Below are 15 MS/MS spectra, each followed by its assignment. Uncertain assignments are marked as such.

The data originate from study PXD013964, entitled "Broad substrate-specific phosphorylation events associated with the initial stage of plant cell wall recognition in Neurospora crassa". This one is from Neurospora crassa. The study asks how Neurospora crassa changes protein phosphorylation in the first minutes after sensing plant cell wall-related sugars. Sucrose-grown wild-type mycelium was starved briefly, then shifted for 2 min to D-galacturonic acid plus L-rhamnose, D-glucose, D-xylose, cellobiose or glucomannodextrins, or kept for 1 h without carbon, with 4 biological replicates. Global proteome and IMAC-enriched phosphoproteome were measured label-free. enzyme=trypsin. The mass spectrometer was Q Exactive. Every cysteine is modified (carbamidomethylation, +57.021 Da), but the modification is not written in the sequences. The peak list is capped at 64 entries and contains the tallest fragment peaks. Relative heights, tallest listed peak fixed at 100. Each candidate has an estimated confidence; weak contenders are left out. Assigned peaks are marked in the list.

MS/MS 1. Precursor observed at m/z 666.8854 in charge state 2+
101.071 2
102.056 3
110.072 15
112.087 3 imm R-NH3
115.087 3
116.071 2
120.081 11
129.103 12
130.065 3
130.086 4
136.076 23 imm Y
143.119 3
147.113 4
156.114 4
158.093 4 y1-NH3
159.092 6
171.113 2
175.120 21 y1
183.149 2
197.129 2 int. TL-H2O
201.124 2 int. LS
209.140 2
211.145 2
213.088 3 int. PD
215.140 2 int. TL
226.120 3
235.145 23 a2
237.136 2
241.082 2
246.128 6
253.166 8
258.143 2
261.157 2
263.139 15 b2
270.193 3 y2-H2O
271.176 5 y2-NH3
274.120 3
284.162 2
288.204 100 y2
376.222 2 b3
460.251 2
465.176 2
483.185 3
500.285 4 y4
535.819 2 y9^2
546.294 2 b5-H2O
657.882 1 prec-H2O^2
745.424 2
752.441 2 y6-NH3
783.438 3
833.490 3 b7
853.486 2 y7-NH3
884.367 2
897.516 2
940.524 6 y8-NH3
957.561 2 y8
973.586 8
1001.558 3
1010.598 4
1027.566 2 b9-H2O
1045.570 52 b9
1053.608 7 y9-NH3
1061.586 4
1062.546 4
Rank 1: YVLSTLRPDLR (very strong)
Modified residues: none
Molecular formula: C60H101N17O17
Monoisotopic mass: 1331.7561 Da
Error: +0.1 ppm
Cleavages seen: 5 of 10

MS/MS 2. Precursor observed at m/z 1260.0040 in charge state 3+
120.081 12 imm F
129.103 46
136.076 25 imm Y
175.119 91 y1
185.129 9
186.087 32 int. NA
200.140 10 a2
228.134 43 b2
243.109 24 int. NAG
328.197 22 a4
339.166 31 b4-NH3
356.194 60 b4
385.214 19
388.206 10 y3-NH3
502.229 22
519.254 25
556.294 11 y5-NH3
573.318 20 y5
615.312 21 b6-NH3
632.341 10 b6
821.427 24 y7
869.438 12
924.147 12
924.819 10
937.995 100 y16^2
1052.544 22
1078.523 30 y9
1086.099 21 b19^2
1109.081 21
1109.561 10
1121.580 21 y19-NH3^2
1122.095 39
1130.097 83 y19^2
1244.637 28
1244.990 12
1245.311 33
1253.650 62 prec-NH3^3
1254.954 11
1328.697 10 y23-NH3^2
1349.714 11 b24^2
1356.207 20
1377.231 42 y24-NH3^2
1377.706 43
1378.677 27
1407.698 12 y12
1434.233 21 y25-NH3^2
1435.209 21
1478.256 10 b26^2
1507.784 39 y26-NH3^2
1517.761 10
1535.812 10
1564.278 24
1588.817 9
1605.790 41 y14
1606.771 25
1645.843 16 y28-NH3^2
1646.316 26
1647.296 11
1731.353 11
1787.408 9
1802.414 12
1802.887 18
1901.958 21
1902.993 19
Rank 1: INAGLYIFNPSVIDRVELRPTSIEQETFPAMVR with an M+2 precursor (strong)
Modified residues: none
Molecular formula: C170H271N45O50S
Monoisotopic mass: 3774.9767 Da
Cleavages seen: 11 of 32

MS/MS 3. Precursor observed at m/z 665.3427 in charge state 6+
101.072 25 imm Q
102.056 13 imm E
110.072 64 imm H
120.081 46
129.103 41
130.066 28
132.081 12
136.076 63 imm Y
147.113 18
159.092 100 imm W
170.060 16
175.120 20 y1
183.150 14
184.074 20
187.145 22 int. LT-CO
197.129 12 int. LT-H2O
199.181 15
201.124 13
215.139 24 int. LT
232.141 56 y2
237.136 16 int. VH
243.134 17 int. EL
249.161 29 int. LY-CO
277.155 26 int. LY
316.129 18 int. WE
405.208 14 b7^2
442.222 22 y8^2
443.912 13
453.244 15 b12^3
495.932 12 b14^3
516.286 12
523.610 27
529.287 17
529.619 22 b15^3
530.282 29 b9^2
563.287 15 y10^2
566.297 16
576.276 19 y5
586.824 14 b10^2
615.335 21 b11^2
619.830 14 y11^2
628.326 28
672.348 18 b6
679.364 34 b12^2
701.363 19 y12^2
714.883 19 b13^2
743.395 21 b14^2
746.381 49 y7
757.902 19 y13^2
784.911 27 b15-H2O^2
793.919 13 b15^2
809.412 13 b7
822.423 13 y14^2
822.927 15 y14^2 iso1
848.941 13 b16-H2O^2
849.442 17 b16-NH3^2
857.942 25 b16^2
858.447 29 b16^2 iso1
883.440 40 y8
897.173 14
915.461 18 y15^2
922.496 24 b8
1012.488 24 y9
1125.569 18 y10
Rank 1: MRGEVVHIHLGQAGTQLGNSAWELYLLEHGLTQDGR with an M+1 precursor (strong); alternatively MRGEVVHIHLGQAGTQLGN[+0.9840]SAWELYLLEHGLTQDGR (very weak)
The extra dalton could be deamidation or an isotope peak.
Modified residues: none
Molecular formula: C174H273N53O53S
Monoisotopic mass: 3985.0017 Da
Cleavages seen: 23 of 35

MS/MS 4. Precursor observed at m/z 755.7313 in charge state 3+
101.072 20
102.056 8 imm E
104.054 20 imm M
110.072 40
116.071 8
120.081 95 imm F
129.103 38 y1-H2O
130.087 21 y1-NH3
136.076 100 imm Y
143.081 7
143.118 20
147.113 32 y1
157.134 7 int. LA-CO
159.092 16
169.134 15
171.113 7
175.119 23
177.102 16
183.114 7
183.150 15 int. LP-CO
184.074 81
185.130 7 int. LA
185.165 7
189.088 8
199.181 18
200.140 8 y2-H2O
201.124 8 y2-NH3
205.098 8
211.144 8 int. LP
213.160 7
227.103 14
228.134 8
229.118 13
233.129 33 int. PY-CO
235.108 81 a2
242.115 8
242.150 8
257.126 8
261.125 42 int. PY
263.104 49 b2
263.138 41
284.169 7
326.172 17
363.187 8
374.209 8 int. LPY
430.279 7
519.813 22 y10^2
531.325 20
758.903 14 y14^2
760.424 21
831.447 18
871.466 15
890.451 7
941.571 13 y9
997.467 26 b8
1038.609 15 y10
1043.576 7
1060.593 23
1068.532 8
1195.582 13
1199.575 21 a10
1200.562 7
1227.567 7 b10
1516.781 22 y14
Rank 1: DFLPYLPEVMPPLLELASAK and a sodium ion in place of a proton (+21.982 Da), position not fixed by the fragments (weak)

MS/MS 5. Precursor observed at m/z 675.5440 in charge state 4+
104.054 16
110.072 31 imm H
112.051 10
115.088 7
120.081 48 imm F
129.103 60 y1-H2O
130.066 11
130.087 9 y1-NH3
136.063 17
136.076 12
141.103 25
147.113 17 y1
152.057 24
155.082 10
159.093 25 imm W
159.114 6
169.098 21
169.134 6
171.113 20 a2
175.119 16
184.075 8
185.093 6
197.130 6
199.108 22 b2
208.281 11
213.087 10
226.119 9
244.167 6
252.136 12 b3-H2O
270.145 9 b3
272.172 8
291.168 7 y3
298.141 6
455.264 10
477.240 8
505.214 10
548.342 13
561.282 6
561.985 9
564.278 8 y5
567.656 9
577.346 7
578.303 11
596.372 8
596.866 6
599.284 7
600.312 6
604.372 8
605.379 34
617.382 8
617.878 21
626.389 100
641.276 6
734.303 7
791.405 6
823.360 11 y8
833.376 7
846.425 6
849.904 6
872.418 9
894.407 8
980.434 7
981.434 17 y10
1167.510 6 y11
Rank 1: TPAPDSFGHGSKT[+79.9663]PAWSAGSDSWGSK with an M+1 precursor (weak); alternatively TPAPDS[+79.9663]FGHGSKTPAWSAGSDSWGSK with an M+1 precursor (very weak); alternatively TPAPDSFGHGS[+79.9663]KTPAWSAGSDSWGSK with an M+1 precursor (very weak)
The site of the modification is ambiguous.

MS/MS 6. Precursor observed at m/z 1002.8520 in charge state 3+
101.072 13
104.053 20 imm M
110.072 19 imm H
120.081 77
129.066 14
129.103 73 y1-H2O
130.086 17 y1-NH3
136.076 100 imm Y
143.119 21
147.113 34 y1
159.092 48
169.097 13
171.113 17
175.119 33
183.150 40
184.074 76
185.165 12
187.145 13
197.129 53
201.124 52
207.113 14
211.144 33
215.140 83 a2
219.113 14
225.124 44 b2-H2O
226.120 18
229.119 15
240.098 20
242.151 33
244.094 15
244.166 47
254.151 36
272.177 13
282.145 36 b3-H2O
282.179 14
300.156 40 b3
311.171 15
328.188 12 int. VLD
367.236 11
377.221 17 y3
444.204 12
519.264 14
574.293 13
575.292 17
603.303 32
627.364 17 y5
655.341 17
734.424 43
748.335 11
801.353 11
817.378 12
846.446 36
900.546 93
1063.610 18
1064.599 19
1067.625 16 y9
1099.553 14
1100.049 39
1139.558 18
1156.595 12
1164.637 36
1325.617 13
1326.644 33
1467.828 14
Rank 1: EIGLGTYTDLATANMNSSVLDVIHLMVK with an M+1 precursor (weak)

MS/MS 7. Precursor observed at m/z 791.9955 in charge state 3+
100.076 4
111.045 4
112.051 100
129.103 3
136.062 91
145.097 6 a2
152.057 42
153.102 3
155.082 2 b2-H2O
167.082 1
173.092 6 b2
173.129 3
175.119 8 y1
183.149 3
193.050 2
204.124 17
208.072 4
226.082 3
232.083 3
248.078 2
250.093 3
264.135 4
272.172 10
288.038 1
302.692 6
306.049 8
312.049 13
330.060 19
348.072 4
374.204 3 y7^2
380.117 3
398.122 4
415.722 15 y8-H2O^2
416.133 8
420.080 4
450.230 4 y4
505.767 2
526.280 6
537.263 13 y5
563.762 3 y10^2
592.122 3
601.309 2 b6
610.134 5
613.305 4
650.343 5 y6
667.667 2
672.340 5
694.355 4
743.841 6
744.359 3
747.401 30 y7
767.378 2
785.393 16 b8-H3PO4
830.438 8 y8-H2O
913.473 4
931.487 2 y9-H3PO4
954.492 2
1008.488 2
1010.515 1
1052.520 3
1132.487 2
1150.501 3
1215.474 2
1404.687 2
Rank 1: ATNTGRTT[+79.9663]PST[+79.9663]PT[+79.9663]TPLSSTSR (very weak); alternatively ATNTGRT[+79.9663]T[+79.9663]PSTPTT[+79.9663]PLSSTSR (very weak); alternatively ATNTGRTT[+79.9663]PS[+79.9663]TPT[+79.9663]TPLSSTSR (very weak); alternatively ATNTGRT[+79.9663]TPST[+79.9663]PT[+79.9663]TPLSSTSR (very weak)
The site of the modification is ambiguous.

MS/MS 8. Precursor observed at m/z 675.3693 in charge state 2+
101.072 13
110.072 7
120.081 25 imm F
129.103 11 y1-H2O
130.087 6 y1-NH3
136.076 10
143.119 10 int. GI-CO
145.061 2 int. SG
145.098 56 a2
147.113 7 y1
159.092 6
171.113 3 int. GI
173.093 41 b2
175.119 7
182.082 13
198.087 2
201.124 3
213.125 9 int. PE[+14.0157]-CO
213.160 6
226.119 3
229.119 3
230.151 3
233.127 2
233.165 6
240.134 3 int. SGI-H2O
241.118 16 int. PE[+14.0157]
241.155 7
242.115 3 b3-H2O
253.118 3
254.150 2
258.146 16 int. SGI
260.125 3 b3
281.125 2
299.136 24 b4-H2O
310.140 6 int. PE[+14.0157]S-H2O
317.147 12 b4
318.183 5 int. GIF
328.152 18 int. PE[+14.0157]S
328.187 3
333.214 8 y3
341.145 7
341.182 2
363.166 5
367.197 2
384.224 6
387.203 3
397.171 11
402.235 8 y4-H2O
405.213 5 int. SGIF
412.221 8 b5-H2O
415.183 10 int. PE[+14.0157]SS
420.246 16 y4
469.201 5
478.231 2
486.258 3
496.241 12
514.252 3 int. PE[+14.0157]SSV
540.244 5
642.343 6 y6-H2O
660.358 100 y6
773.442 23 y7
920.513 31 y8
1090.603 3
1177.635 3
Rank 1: TASGIFLPE[+14.0157]SSVK (strong)
Modified residues: methylation on E9
Molecular formula: C61H100N14O20
Monoisotopic mass: 1348.7238 Da
Error: +0.2 ppm
Cleavages seen: 9 of 12

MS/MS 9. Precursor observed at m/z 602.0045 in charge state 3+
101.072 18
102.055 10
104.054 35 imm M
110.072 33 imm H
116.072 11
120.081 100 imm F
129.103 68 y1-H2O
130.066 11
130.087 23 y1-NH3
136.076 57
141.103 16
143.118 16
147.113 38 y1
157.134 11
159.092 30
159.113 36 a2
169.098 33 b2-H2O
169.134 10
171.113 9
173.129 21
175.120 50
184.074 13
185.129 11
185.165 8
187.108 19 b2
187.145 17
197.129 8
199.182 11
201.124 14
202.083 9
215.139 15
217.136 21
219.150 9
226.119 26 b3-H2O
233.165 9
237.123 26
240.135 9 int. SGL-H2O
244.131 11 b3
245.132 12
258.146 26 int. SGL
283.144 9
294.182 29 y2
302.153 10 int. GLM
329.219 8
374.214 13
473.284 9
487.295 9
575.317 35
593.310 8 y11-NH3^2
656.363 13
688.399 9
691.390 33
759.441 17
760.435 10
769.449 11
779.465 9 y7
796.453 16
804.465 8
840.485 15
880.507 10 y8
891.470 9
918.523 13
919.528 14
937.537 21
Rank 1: VSGLMLANHTSIATLFK with an M+1 precursor (moderate)

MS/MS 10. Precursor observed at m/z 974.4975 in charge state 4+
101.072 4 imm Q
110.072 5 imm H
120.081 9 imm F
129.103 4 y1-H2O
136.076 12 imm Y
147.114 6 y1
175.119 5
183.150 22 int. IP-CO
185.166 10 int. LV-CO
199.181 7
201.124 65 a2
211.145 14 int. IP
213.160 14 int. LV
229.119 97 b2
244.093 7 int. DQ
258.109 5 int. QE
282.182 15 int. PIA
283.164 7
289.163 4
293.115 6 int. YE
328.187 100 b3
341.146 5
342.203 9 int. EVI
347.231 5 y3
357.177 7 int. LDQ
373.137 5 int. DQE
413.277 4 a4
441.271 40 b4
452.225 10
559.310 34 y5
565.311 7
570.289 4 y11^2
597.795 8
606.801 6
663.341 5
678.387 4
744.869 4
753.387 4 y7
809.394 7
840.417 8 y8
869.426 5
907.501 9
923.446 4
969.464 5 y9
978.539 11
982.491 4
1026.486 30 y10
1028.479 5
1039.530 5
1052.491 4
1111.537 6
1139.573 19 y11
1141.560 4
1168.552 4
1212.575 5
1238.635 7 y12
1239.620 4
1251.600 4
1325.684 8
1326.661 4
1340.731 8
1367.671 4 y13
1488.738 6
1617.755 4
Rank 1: DLVLIPIAFTSDHIETLYELDQEVIGESGHPDTVK with an M+1 precursor (strong)
Modified residues: none
Molecular formula: C175H273N41O59
Monoisotopic mass: 3892.9622 Da
Cleavages seen: 13 of 34

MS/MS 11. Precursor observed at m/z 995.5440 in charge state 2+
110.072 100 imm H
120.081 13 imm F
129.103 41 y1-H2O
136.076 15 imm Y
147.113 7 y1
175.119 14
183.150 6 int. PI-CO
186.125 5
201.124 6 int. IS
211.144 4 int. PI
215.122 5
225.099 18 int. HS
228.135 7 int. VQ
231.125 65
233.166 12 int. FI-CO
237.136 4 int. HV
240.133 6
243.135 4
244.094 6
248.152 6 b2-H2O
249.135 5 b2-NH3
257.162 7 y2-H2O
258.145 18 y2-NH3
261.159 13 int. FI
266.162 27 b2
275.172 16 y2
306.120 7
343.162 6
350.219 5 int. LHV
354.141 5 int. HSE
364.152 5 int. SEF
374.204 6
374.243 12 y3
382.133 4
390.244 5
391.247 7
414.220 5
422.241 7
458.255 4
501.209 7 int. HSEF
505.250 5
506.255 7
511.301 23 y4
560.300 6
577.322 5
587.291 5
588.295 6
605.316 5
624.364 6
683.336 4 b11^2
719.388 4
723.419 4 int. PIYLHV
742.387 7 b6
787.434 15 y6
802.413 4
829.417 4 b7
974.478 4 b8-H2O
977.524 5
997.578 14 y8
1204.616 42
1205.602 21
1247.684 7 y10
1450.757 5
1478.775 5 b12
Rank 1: KHSEFISYPIYLHVQK with an M+1 precursor (strong)
Modified residues: none
Molecular formula: C95H141N23O24
Monoisotopic mass: 1988.0520 Da
Cleavages seen: 10 of 15

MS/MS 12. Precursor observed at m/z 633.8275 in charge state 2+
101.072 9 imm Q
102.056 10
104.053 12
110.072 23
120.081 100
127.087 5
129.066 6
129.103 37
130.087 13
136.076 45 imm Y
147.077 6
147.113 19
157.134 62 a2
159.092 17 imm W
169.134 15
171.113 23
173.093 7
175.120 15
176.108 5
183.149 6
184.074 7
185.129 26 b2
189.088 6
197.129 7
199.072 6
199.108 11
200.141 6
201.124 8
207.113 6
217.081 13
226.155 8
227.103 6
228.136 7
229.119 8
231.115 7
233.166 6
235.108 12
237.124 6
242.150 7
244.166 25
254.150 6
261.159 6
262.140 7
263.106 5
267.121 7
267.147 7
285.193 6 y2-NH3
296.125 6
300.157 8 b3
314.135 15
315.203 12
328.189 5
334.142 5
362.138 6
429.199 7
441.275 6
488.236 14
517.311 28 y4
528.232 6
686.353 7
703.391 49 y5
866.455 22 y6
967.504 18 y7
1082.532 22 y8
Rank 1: ALDTYWSQLR[+14.0157] (very weak)

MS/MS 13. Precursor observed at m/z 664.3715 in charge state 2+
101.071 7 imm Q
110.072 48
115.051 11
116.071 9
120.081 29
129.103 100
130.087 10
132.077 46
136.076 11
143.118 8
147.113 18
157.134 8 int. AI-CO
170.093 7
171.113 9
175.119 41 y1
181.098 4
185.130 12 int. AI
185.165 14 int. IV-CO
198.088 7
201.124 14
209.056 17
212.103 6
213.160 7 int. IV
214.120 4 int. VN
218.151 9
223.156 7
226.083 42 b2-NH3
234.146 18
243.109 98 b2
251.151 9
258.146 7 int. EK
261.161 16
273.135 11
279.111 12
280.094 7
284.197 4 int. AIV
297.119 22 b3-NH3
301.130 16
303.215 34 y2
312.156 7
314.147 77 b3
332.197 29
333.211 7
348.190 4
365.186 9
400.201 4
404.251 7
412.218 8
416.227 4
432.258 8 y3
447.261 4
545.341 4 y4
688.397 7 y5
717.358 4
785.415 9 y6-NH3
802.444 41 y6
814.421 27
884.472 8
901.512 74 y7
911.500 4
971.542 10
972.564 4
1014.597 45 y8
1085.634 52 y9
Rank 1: NQAIVNE[+14.0157]IEKR (strong)
Modified residues: methylation on E7
Molecular formula: C56H98N18O19
Monoisotopic mass: 1326.7256 Da
Error: +2.2 ppm
Cleavages seen: 9 of 10

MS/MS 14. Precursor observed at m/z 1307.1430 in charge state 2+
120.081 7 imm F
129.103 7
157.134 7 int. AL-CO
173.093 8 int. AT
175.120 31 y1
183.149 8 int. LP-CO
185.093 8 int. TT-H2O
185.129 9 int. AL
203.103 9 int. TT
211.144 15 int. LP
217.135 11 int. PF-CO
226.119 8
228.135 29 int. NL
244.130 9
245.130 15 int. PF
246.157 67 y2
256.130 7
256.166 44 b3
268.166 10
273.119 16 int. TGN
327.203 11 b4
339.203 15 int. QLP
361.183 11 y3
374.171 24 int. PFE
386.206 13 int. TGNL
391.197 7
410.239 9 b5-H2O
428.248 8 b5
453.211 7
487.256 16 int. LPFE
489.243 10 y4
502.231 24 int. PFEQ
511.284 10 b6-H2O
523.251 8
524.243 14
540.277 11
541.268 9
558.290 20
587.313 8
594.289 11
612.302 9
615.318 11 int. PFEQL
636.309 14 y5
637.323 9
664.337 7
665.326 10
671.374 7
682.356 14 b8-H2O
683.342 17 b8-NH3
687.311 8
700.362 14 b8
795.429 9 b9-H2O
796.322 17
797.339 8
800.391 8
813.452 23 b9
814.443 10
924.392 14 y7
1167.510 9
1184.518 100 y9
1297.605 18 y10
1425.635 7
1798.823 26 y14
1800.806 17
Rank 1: AALATTGNLPFEQLPYQCFQDAR with an M+2 precursor (very strong)
Modified residues: only the fixed ones
Molecular formula: C116H175N31O36S
Monoisotopic mass: 2610.2537 Da
Cleavages seen: 13 of 22

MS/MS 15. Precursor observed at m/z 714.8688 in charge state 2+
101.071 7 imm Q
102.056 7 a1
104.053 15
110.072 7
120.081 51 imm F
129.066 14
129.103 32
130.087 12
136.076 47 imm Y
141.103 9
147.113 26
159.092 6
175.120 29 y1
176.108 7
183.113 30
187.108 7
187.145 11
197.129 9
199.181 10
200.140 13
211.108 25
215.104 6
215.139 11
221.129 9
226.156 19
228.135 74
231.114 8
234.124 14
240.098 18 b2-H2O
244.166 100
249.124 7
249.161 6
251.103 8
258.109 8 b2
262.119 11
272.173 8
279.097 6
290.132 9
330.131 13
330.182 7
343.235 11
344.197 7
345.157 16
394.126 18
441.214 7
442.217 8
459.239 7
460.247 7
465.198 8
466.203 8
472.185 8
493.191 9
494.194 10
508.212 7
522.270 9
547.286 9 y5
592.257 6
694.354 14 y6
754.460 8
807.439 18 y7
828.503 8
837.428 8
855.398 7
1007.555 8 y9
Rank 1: EQYSILFSVADR with an M+1 precursor (strong)
Modified residues: none
Molecular formula: C64H98N16O21
Monoisotopic mass: 1426.7092 Da
Cleavages seen: 6 of 11